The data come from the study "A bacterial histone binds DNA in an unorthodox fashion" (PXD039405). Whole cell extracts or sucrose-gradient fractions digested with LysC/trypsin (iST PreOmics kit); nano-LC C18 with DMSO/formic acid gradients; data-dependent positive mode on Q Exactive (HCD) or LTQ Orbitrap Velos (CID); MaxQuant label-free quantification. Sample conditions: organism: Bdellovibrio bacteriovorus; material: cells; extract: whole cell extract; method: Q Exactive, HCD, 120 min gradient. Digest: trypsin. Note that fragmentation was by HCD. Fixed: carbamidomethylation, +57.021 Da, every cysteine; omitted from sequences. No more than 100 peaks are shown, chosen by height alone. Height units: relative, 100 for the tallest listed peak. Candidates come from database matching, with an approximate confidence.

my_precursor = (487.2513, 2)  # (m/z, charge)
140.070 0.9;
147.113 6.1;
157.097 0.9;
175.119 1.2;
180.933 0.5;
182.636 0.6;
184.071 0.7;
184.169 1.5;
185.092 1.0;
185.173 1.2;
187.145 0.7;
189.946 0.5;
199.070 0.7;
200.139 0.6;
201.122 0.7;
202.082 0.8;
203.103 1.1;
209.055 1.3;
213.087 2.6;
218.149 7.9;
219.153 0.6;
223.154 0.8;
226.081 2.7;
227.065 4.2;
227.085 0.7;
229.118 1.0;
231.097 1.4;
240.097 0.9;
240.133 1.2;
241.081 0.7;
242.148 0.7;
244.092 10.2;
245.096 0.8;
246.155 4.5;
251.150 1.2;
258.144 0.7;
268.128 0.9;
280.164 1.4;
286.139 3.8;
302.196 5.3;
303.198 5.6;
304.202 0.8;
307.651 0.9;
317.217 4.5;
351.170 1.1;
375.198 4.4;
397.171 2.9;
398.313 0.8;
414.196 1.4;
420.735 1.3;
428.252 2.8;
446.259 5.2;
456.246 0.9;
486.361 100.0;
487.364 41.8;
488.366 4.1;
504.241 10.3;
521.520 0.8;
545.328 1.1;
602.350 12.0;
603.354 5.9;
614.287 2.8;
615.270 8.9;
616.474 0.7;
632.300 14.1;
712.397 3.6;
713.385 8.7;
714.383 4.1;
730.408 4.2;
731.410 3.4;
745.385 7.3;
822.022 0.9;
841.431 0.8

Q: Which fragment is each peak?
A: y1 147.11, int GV 157.10, y2-H2O 200.14, y2-NH3 201.12, y2 218.15, y2 isotope 219.15, b2-H2O 226.08, b2-NH3 227.07, b2-H2O isotope 227.09, int VE 229.12, b2 244.09, b2 isotope 245.10, int GVE-H2O 268.13, int GVE 286.14, y3 317.22, int QGVE 414.20, y8-H2O^2+ 420.74, y4-H2O 428.25, y4 446.26, y5 545.33, y6 602.35, y6 isotope 603.35, y7-H2O 712.40, y7-NH3 713.39, y7-NH3 isotope 714.38, y7 730.41, y7 isotope 731.41, y8-NH3 841.43

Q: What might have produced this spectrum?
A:
#1 DQQGVEVAK | near certain, 99%

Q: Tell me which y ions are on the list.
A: y1, y2, y3, y4, y5, y6 and y7.

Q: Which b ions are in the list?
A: b2.

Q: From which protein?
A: Transcription termination factor Rho (rho, Q6MRL2, Bdellovibrio bacteriovorus), residues 6 to 14.

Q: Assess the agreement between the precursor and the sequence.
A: Against the calculated m/z of 487.2511, the error is +0.4 ppm.